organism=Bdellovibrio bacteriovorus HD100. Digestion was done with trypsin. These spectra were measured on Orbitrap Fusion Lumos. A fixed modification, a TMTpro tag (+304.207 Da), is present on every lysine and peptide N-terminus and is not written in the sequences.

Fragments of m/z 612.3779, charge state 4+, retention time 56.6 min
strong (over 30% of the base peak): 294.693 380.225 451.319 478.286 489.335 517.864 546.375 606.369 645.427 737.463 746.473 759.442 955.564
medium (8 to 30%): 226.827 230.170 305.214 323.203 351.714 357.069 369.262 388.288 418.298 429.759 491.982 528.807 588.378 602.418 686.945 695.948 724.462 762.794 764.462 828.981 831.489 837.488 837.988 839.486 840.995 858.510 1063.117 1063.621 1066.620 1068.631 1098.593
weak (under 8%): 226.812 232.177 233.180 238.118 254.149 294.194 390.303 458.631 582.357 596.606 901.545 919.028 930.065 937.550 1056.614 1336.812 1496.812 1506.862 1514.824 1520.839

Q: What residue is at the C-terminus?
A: Lysine, symbol K.

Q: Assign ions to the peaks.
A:
  451.319 y1 +K
  588.378 y2 +H
  294.693 y2++
  323.203 y3++ +G
  351.714 y4++ +G
  759.442 y5 +G
  380.225 y5++
  858.510 y6 +V
  429.759 y6++
  955.564 y7 +P
  478.286 y7++
  1056.614 y8 +T
  528.807 y8++
  418.298 b1 +L
  489.335 b2 +A
  602.418 b3 +I
  517.864 b4++ +K
  546.375 b5++ +G
  645.427 b7++ +PT
  695.948 b8++ +T
  746.473 b9++ +T
  930.065 b14++
  686.945 b8-H2O++
  737.463 b9-H2O++
  390.303 a1
  254.149 int PVG
  305.214 tag ion

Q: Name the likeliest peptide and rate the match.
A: LAIKGPTTTPVGGGHK
Confidence: 99%
Competing matches: none